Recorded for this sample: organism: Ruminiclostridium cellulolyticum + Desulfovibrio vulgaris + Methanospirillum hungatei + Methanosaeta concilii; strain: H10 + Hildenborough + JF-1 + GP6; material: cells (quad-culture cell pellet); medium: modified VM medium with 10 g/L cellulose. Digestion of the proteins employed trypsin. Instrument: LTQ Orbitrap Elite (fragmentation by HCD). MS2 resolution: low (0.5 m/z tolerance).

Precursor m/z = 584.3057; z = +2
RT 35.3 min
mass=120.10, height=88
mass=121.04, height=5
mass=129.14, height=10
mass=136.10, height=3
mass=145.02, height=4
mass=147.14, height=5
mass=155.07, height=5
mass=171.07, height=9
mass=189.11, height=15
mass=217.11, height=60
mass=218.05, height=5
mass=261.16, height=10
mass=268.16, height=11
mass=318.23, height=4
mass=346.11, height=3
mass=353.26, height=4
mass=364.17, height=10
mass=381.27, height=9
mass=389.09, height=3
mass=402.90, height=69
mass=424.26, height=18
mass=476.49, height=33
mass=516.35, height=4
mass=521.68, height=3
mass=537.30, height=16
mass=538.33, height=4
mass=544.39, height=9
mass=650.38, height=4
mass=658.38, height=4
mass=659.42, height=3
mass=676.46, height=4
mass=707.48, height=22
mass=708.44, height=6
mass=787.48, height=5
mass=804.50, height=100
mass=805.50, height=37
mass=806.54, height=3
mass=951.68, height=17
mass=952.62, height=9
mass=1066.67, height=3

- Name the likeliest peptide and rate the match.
  TDFPGIIYNK, confident

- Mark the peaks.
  {"Imm-F": 120.10, "y1-H2O": 129.14, "Imm-Y": 136.10, "y1": 147.14, "a2": 189.11, "b2": 217.11, "y2": 261.16, "b3-H2O": 346.11, "b3": 364.17, "y7++": 402.90, "y3": 424.26, "y8++": 476.49, "y4": 537.30, "y4 isotope": 538.33, "y5": 650.38, "y6": 707.48, "y6 isotope": 708.44, "y7-NH3": 787.48, "y7": 804.50, "y7 isotope": 805.50, "y8": 951.68, "y8 isotope": 952.62, "y9": 1066.67}

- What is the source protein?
  Cell wall hydrolase/autolysin (Ccel_1350, B8I1A6, Ruminiclostridium cellulolyticum), residues 60 to 69.

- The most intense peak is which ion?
  At m/z 804.50 the ion is y7, which denotes the last 7 residues (PGIIYNK), charge 1+.

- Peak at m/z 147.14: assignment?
  m/z 147.14 represents y1, namely the last residue (K), charge 1+.

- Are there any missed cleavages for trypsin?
  None.